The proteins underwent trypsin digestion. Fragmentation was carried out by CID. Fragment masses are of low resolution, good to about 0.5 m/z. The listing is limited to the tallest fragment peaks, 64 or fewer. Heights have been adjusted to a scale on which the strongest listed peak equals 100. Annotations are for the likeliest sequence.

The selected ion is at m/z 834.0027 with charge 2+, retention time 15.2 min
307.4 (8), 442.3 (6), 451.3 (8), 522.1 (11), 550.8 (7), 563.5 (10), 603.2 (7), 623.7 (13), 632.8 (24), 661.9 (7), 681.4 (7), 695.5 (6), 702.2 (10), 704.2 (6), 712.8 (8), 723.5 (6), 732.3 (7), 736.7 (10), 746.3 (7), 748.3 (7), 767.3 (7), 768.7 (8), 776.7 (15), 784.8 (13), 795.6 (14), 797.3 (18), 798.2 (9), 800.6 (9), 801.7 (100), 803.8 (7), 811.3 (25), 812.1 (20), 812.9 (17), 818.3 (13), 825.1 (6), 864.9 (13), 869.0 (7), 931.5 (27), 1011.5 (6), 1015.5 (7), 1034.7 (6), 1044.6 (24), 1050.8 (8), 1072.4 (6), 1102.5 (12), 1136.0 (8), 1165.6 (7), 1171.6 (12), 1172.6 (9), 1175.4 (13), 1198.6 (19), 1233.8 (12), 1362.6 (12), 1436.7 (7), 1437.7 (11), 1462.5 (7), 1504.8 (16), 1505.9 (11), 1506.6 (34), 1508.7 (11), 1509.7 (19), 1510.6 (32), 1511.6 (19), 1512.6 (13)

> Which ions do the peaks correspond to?
y1	451.3
y3	623.7
y4	736.7
y7	1034.7
y9	1233.8
b5	818.3
b6	931.5
b7	1044.6
b9-H2O	1198.6
prec-H2O++	825.1

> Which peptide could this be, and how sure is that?
(+304.21)-EAQANLLTAK(+304.21)
Match probability: 0.99

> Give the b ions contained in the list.
b5, b6 and b7.

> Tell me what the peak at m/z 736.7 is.
The ion observed at m/z 736.7 is y4. It represents the last 4 residues (LTAK), charge 1+.